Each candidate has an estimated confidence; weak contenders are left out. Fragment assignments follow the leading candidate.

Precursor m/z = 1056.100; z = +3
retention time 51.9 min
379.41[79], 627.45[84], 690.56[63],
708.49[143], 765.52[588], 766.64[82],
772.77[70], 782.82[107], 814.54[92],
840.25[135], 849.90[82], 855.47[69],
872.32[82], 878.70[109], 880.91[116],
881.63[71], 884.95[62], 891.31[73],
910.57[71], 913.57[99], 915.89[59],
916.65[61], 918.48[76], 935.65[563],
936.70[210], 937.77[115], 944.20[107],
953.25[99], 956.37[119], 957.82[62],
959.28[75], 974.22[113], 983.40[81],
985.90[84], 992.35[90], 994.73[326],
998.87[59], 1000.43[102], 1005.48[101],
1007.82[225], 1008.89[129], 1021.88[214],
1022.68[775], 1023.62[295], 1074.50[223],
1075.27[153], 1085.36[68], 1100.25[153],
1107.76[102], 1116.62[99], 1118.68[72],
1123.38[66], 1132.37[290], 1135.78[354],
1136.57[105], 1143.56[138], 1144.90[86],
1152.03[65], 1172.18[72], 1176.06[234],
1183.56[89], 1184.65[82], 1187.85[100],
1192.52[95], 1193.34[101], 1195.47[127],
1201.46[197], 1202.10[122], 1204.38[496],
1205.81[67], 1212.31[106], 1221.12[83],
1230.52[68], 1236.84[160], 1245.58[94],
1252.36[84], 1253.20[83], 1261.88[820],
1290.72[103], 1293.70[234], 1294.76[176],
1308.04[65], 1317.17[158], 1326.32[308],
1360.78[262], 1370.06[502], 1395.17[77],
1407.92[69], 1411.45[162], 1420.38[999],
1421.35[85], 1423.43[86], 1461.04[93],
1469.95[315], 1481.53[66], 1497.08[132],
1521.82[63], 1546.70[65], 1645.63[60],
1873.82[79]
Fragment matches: 379.41 is y3 +GFR, 708.49 is y6 +TLD, 765.52 is y7 +G, 878.70 is y8 +I, 935.65 is y9 +G, 1022.68 is y10 +S, 1135.78 is y11 +L, 1236.84 is y12 +T, 1293.70 is y13 +G, 1521.82 is y15 +DL, 994.73 is y19^2, 1074.50 is y20^2 +C[Carbamidomethyl], 1132.37 is y21^2 +D, 1204.38 is y23^2 +GS, 1261.88 is y24^2 +D, 1326.32 is y25^2 +E, 1370.06 is y26^2 +S, 1420.38 is y27^2 +T, 1469.95 is y28^2 +V, 1645.63 is b15, 880.91 is b16^2 +D, 1873.82 is b17 +L, 1116.62 is b21^2, 1423.43 is b28^2, 1497.08 is b29^2 +F, 690.56 is y6-H2O, 1118.68 is y11-NH3, 1317.17 is y25-H2O^2, 1360.78 is y26-H2O^2, 627.45 is b6-H2O, 814.54 is b15-H2O^2, 1107.76 is b21-H2O^2, 1221.12 is b24-H2O^2, 766.64 is y7 isotope, 936.70 is y9 isotope, 1023.62 is y10 isotope, 1294.76 is y13 isotope
Best match: EVVTSEDGSDC[Carbamidomethyl]PEAMDLGTLSGIGTLDGFR plus a potassium ion in place of a proton (+37.956 Da), site not determined (strong)
Source protein: Fibrinogen alpha chain (FGA, P02671)
Residues: 481-510
Measured neutral mass: 3165.278 Da

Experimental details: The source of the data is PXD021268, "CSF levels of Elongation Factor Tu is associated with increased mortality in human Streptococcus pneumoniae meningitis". The sample under study is from Homo sapiens. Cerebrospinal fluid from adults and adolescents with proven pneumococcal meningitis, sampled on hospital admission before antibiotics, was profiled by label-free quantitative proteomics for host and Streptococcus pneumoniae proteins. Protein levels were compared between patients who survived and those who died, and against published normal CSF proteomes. Conditions of this sample: material: cerebrospinal fluid; clinical group: pneumococcal meningitis; time: hospital admission, before antibiotics. Cleaved with trypsin. Precursors were fragmented using CID; instrument: LTQ Orbitrap. Expect fragment mass errors of up to 0.5 m/z.